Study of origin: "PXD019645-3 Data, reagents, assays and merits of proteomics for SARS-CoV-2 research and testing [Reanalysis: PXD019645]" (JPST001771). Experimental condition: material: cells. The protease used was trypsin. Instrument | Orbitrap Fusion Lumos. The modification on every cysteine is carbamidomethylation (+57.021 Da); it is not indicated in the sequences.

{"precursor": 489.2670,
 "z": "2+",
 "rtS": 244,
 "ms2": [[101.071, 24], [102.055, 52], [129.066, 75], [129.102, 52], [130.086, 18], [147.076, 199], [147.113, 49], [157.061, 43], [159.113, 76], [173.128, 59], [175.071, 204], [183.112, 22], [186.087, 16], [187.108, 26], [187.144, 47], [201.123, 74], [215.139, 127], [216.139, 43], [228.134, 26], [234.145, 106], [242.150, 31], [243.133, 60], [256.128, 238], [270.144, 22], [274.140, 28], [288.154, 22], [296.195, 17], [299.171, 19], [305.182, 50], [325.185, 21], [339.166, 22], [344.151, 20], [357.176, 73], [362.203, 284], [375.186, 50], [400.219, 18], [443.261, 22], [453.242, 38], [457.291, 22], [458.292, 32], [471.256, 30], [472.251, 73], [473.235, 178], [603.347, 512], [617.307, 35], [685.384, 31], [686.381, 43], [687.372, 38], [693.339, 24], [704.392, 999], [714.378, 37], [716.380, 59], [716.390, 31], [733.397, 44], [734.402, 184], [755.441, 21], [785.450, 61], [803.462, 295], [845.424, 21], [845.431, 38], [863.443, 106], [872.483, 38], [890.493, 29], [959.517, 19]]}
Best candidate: SSVTLQGASK
Estimated probability: 0.99
Alternatives: n/a
Formula: C40H72N12O16
Intensity explained: 80%
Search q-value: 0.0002
Precursor neutral mass: 976.519 Da
Order taken from the database: L5-Q6
Peak annotations: y7 (704.392); y6 (603.347); y8 (803.462); y4 (362.203); b3-H2O (256.128); b2 (175.071); a2 (147.076); y5-NH3 (473.235); int(TL) (215.139); y2 (234.145); int(SV-CO) (159.113); int(GA) (129.066); int(VT) (201.123); y5-H2O (472.251); b4-H2O (357.176); y8-H2O (785.450); int(VT-CO) (173.128); y1-H2O (129.102); y3 (305.182); b4 (375.186); y1 (147.113); int(TL-CO) (187.144); y7-H2O (686.381); b2-H2O (157.061); y9-H2O (872.483); y7-NH3 (687.372); int(LQ) (242.150); y9 (890.493); b3 (274.140); int(SV) (187.108); immonium Q (101.071); int(VT-H2O) (183.112); y3-NH3 (288.154); int(LQG) (299.171); int(TLQG) (400.219); y1-NH3 (130.086); int(QG) (186.087)